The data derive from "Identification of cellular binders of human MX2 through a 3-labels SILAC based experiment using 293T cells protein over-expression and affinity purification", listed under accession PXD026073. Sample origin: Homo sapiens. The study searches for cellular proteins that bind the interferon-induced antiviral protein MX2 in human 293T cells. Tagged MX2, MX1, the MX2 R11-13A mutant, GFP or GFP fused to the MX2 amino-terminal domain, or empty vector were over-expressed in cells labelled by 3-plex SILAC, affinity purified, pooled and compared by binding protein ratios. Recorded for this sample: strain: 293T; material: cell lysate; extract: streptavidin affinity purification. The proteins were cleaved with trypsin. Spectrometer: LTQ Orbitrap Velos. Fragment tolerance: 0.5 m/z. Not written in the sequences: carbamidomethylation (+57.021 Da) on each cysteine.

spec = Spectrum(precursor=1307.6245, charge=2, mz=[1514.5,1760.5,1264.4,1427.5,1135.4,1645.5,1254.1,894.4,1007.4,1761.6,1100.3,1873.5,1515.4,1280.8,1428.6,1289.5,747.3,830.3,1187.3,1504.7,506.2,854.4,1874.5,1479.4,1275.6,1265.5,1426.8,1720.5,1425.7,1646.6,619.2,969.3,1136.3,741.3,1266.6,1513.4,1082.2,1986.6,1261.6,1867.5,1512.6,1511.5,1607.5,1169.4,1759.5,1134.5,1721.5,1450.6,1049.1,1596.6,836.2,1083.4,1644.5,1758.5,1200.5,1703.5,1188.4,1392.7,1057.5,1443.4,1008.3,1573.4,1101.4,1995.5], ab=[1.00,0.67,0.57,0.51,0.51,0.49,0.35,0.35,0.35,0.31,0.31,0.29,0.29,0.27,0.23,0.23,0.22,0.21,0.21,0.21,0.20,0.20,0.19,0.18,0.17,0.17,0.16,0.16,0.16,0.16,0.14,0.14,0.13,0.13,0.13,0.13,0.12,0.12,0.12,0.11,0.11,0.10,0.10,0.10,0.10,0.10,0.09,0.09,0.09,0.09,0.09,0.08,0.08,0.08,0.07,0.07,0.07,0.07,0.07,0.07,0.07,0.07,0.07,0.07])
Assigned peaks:
y4 506.2
y5 619.2
b7 741.3
y6 747.3
b8-H2O 836.2
b8 854.4
y7 894.4
b9 969.3
y8 1007.4
y8 isotope 1008.3
b10-H2O 1082.2
b10 1100.3
b10 isotope 1101.4
y9 1135.4
y9 isotope 1136.3
b11-H2O 1169.4
b11 1187.3
b11 isotope 1188.4
y10 1264.4
y10 isotope 1265.5
y11 1427.5
y11 isotope 1428.6
b13 1479.4
y12 1514.5
y12 isotope 1515.4
b14 1607.5
y13 1645.5
y13 isotope 1646.6
b15-NH3 1703.5
b15 1720.5
b15 isotope 1721.5
y14 1760.5
y14 isotope 1761.6
b16 1867.5
y15 1873.5
y15 isotope 1874.5
y16 1986.6
b17 1995.5
Rank 1: GVDLDQLLDMSYEQLM(+15.99)QLYSAR(+10.01)
Conf.: secure
Chemical formula: C106[13C]6H178N24[15N]4O39S2
Theoretical neutral mass: 2613.2330 Da
Precursor mass error: +0.5 ppm
Backbone bonds with an ion: 13 of 21
Residues the ladder does not order: G1-Q6, Y19-R22